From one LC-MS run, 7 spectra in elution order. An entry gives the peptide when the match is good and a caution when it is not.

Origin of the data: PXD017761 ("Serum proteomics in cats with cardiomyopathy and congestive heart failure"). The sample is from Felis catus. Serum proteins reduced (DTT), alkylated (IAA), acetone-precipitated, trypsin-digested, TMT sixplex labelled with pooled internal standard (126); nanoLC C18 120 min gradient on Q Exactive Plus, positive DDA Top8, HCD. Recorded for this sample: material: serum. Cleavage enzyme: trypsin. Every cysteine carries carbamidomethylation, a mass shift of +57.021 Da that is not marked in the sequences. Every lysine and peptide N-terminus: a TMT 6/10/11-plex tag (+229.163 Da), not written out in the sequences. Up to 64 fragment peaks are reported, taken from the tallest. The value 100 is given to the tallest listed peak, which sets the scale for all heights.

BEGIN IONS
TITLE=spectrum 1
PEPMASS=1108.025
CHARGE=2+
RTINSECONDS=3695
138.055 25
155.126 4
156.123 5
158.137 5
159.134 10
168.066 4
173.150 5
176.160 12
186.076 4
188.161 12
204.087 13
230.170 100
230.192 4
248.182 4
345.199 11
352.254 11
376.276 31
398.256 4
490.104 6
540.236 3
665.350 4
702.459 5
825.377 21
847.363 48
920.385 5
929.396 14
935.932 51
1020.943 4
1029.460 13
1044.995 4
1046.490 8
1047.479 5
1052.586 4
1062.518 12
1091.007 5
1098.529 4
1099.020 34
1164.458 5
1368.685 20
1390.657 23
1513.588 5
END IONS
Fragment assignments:
376.276	y1+
665.350	y3+
825.377	y4+
1164.458	y7+
1513.588	y10+
935.932	y11++
345.199	b1+
702.459	b2+
1390.657	b8+
920.385	b11++
847.363	b10-NH3++
1099.020	parent-H2O++
230.170	whole tag
Peptide: DKYGEMADCCEK plus a sodium ion in place of a proton (+21.982 Da), site not determined
Est. probability: 0.90
Alternatives: none close

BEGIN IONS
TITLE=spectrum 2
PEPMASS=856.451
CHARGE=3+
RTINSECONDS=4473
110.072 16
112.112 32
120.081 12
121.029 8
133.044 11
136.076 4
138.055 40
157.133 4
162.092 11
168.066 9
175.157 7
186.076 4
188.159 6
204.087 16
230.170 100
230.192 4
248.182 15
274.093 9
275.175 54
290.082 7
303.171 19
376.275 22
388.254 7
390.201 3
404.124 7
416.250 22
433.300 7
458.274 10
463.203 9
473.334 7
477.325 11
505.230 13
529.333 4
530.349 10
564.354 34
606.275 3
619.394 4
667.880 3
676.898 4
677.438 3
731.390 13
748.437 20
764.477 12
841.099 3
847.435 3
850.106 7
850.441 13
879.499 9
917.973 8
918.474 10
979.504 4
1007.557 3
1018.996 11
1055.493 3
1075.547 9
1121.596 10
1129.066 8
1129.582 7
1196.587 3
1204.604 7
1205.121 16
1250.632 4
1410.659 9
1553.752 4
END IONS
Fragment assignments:
376.275	y1+
477.325	y2+
564.354	y3+
748.437	y5+
917.973	y14++
1018.996	y16++
1075.547	y17++
416.250	b1+
529.333	b2+
731.390	b4+
979.504	b6+
388.254	a1+
850.106	parent-NH3+++
110.072	immonium H
120.081	immonium F
133.044	immonium C(cam)
230.170	whole tag
850.441	parent-NH3+++ isotope
918.474	y14++ isotope
Peptide: WLSDTFTCNVAHRPSSTK at M+2
Est. probability: 0.90
Alternatives: none close

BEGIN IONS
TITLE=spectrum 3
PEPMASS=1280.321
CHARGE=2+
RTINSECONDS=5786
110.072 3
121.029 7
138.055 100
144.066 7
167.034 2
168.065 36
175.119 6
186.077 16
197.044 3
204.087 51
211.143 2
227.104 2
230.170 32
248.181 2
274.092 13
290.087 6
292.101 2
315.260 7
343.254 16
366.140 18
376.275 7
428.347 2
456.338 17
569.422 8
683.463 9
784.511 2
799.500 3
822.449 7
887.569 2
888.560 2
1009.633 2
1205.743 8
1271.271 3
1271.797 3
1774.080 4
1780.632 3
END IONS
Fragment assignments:
175.119	y1+
799.500	y7+
1009.633	y9+
1205.743	y11+
887.569	y14++
343.254	b1+
456.338	b2+
569.422	b3+
683.463	b4+
784.511	b5+
315.260	a1+
428.347	a2+
230.170	whole tag
Peptide: LIINTPNKPVPLPITVITR at M+2
Est. probability: 0.99
Alternatives: none close

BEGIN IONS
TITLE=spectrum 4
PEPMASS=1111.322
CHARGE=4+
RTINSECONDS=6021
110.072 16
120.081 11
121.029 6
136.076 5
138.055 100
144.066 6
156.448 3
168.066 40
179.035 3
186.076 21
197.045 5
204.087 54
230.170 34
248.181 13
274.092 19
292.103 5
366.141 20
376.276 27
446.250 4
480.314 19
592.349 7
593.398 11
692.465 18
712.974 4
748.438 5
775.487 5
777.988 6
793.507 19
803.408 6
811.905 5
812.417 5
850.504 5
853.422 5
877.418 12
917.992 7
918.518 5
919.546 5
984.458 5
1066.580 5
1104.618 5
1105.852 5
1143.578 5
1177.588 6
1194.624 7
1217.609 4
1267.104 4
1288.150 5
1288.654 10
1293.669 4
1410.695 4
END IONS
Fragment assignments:
376.276	y1+
1177.588	y7+
853.422	y11++
1288.150	y20++
480.314	b2+
593.398	b3+
692.465	b4+
793.507	b5+
811.905	b13++
877.418	b14++
803.408	b13-NH3++
110.072	immonium H
136.076	immonium Y
230.170	whole tag
1288.654	y20++ isotope
Peptide: HLIVTPSGCGEQNMIGMTPTVIAVHYLDQTEQWEK at M+1
Est. probability: 0.90
Alternatives: none close

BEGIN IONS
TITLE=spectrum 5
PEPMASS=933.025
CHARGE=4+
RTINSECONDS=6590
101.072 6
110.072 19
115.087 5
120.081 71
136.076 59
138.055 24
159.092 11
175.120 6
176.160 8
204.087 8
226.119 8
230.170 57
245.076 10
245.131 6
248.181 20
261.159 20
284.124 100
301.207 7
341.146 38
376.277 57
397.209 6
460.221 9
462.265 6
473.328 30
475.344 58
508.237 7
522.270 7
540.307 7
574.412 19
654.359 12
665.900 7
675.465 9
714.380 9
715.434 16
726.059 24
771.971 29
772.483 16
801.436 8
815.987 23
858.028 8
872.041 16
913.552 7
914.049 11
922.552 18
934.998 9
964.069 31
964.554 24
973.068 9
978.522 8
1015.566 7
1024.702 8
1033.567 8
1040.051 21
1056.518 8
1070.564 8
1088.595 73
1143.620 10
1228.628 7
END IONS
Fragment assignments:
376.277	y1+
475.344	y2+
574.412	y3+
675.465	y4+
1033.567	y7+
301.207	b1+
665.900	b7++
715.434	b8++
771.971	b9++
872.041	b11++
922.552	b12++
973.068	b13++
772.483	y5-NH3+
1015.566	y7-H2O+
913.552	b12-H2O++
914.049	b12-NH3++
964.069	b13-H2O++
964.554	b13-NH3++
226.119	internal PQ
245.076	internal DE
341.146	internal PQD
101.072	immonium Q
120.081	immonium F
136.076	immonium Y
159.092	immonium W
230.170	whole tag
Peptide: ALWEKPFVLSLTTPQDFYVDENTVVK at M+2
Est. probability: 0.90
Alternatives: none close

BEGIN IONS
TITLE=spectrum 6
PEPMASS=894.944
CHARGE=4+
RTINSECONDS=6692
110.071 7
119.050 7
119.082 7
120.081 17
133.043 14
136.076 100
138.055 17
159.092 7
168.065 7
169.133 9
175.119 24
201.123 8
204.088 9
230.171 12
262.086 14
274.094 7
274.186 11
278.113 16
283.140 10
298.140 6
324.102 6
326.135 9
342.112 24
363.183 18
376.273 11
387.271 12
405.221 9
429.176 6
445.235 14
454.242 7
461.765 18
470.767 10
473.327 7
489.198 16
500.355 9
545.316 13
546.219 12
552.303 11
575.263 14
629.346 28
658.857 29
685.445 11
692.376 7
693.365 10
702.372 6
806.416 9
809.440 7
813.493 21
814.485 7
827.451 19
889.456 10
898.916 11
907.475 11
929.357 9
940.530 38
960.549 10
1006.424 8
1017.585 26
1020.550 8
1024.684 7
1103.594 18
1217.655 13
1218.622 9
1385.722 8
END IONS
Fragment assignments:
175.119	y1+
545.316	b3+
692.376	b4+
806.416	b5+
907.475	b6+
1020.550	b7+
889.456	b6-H2O+
110.071	immonium H
120.081	immonium F
133.043	immonium C(cam)
159.092	immonium W
230.171	whole tag
Peptide: SLDFNTLVDNISVDPVTGDLWVGCHPNGM(+15.99)R at M+3
Est. probability: 0.20
Alternatives: SLDFNTLVDNISVDPVTGDLWVGCH(+15.99)PNGMR at M+3, 0.15; SLDFNTLVDNISVDPVTGDLWVGCHP(+15.99)NGMR at M+3, 0.10; SLDFNTLVDNISVDP(+15.99)VTGDLWVGCHPNGMR at M+3, 0.10; something unlisted, 0.45
The peaks do not settle the modification site.

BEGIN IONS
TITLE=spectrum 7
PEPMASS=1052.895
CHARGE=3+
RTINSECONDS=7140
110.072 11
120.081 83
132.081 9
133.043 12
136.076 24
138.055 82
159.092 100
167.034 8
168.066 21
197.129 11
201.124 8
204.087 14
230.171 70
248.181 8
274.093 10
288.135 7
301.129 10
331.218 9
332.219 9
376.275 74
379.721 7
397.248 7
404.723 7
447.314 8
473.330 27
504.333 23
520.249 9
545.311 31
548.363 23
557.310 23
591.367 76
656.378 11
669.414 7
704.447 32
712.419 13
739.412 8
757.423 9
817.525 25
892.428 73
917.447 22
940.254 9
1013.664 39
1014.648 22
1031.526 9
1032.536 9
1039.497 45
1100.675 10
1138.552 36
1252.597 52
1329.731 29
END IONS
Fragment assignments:
376.275	y1+
504.333	y2+
591.367	y3+
704.447	y4+
817.525	y5+
1013.664	y7+
1100.675	y8+
1329.731	y10+
331.218	b1+
545.311	b3+
892.428	b6+
1039.497	b7+
1138.552	b8+
1252.597	b9+
656.378	y10-H2O++
197.129	internal PV
201.124	internal SL
120.081	immonium F
159.092	immonium W
230.171	whole tag
Peptide: TVDMTDFVNW(+15.99)ATSLNDSPVLISQK at M+1
Est. probability: 0.80
Alternatives: TVDMTDFVNWATSLNDSP(+15.99)VLISQK at M+1, 0.05
The peaks do not settle the modification site.